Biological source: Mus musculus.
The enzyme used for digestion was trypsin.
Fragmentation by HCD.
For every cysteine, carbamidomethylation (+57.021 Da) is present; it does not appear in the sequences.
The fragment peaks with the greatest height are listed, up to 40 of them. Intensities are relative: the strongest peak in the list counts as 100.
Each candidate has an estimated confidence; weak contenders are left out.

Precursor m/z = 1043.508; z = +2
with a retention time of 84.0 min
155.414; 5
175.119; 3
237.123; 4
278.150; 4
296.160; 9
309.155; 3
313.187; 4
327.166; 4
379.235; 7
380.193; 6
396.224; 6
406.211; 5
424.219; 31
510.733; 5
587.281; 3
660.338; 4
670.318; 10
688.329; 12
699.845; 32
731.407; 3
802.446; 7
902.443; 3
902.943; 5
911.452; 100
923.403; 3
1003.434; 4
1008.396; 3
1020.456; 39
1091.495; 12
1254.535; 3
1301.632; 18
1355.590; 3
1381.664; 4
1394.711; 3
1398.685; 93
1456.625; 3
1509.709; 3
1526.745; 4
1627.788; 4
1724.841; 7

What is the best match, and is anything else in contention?
  YTPPTQPPIAPPYQEACR	near certain

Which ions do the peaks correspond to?
175.119 y1; 237.123 a2; 278.150 int(TPP-H2O); 296.160 int(TPP); 309.155 int(PTQ-H2O); 327.166 int(PTQ); 379.235 int(PPIA); 424.219 int(PPTQ); 660.338 a6; 670.318 b6-H2O; 688.329 b6; 699.845 y12^2; 902.443 y16-H2O^2; 902.943 y16-NH3^2; 911.452 y16^2; 923.403 y7; 1003.434 y8-NH3; 1020.456 y8; 1091.495 y9; 1301.632 y11; 1381.664 y12-NH3; 1398.685 y12; 1509.709 y13-NH3; 1526.745 y13; 1627.788 y14; 1724.841 y15
Apparently also in the isolation window: SADEPMTTFVVCNECGNR [z=2] - 1008.396 y8; 1254.535 y10; 1355.590 y11; 1456.625 y12